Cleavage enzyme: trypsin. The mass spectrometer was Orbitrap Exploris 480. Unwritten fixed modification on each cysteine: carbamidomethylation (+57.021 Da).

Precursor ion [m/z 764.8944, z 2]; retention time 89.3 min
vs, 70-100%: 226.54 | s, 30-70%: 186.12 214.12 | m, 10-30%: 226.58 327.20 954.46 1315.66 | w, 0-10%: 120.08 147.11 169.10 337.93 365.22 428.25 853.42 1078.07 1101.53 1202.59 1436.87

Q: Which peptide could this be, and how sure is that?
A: NVLTFTSGWSAAFK
Match probability: 99%

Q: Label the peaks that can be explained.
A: imm F 120.08, y(1) 147.11, a(2) 186.12, b(2) 214.12, b(3) 327.20, y(3) 365.22, b(4) 428.25, y(8) 853.42, y(9) 954.46, y(10) 1101.53, y(11) 1202.59, y(12) 1315.66

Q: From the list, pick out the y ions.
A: y1, y3, y8, y9, y10, y11 and y12.